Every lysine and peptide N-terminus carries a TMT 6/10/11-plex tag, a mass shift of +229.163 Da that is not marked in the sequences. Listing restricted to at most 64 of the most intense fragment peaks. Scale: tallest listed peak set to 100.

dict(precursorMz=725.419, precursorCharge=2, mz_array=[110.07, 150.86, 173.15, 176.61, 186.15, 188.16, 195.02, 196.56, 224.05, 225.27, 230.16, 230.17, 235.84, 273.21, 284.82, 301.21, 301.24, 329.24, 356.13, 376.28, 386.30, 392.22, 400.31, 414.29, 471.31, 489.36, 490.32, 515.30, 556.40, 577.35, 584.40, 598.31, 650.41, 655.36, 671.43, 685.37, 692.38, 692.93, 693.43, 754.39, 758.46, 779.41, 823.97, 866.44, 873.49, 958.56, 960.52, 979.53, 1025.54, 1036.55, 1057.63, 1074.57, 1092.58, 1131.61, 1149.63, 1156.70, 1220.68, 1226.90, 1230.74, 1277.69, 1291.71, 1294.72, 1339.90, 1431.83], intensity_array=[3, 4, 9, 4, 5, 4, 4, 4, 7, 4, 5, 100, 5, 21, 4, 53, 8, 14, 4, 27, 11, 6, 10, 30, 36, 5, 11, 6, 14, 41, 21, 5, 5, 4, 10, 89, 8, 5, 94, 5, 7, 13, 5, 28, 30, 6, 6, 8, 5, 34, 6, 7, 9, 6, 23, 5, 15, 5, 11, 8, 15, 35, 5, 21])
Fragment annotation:
y1 376.28
y2 490.32
y3 577.35
y4 692.38
y5 779.41
y6 866.44
y7 979.53
y8 1036.55
y9 1149.63
b1 301.21
b2 414.29
b3 471.31
b4 584.40
b5 671.43
b6 758.46
b7 873.49
b8 960.52
b9 1074.57
y9-H2O 1131.61
a1 273.21
a2 386.30
a4 556.40
tag ion 230.17
Suggested sequence: ALGISSDSNK - confident, 99%
Elemental formula: C56[13C]8H110N14[15N]2O21; Backbone bonds with an ion: 9 of 9; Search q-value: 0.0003; From protein: non-specific serine/threonine protein kinase (TRIO, A0A8C0TA17); Protein positions: 1255-1264; Observed mass: 1448.823 Da; Order not fixed by the main ion series: none

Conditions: The sample was prepared from Canis lupus familiaris. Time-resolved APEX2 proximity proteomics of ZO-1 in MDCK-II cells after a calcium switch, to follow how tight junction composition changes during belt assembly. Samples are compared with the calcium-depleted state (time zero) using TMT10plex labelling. Conditions of this sample: strain: MDCK-II. Cleavage enzyme: trypsin. Data were collected on Orbitrap Fusion Lumos.